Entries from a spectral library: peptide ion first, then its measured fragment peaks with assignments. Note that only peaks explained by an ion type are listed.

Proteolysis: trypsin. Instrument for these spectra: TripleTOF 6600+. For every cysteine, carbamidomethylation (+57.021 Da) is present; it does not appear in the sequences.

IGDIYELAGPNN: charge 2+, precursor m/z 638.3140
171.114, 13 (b2);
247.105, 13 (y2);
286.137, 19 (b3);
344.162, 25 (y3);
384.153, 25 (y4-NH3);
401.177, 100 (y4);
455.196, 19 (y5-NH3);
472.215, 44 (y5);
585.298, 25 (y6);
673.321, 13 (b6-H2O);
691.325, 57 (b6);
847.456, 19 (a8);
857.453, 25 (b8-H2O);
875.436, 19 (b8);
877.413, 19 (y8);
914.454, 4 (b9-H2O)
Reliability: 99%

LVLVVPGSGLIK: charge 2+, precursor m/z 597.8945
147.114, 4 (y1);
185.165, 28 (a2);
213.161, 45 (b2);
312.228, 14 (int VLV);
326.245, 45 (b3);
385.743, 6 (y8^2);
397.321, 10 (a4);
411.294, 8 (int VLVV);
412.219, 3 (int PGSGL);
425.314, 26 (b4);
491.821, 6 (y10^2);
496.387, 4 (a5);
524.383, 14 (b5);
653.402, 3 (y7-H2O);
671.407, 100 (y7);
770.477, 86 (y8);
869.543, 34 (y9);
982.623, 41 (y10);
1081.685, 4 (y11)
Reliability: 99%

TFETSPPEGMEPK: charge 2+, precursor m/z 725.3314
120.080, 10 (imm F);
221.128, 30 (a2);
249.119, 35 (b2);
378.169, 15 (b3);
486.220, 10 (y9^2);
548.236, 25 (b5-H2O);
716.833, 20 (precursor-NH3^2);
787.365, 10 (y7);
884.410, 100 (y8);
971.434, 10 (y9);
1072.495, 40 (y10);
1201.529, 35 (y11);
1348.619, 4 (y12)
Reliability: 99%

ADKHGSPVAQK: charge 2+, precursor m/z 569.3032
129.103, 3 (y1-H2O);
130.087, 1 (y1-NH3);
147.113, 3 (y1);
315.168, 2 (b3);
412.225, 4 (y8^2);
434.215, 4 (b4-H2O);
452.228, 2 (b4);
496.251, 2 (b10^2);
509.249, 2 (b5);
560.298, 3 (precursor-H2O^2);
560.802, 6 (precursor-NH3^2);
629.360, 2 (y6);
686.390, 5 (y7);
792.403, 3 (b8);
823.444, 10 (y8);
863.432, 2 (b9);
951.535, 7 (y9);
991.498, 2 (b10);
1137.605, 100 (precursor)
Reliability: 99%